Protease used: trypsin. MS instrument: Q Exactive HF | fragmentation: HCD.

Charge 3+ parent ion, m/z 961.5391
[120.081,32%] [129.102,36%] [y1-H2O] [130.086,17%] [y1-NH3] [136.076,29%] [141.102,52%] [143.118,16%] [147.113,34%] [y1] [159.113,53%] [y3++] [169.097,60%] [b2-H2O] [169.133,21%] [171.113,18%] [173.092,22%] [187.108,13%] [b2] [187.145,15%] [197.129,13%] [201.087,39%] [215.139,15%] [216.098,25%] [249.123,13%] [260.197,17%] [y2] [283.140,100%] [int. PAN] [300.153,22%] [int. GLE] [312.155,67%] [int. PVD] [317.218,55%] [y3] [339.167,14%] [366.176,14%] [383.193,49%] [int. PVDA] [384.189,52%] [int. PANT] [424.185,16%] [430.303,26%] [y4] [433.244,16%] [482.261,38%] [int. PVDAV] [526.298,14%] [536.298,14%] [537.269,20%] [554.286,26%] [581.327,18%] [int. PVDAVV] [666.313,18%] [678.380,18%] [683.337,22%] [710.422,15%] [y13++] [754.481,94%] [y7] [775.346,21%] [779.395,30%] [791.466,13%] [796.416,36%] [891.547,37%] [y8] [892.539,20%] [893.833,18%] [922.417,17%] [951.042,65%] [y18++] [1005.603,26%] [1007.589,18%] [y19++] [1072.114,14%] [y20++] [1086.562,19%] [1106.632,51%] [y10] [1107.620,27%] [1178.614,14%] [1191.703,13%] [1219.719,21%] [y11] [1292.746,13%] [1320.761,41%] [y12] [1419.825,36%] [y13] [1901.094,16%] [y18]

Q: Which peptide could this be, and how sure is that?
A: SVPANTGLELPVDAVVTLSQHPNIIGLK
ID confidence: 0.99

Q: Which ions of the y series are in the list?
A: y1, y2, y3, y4, y7, y8, y10, y11, y12, y13, y18, y19 and y20.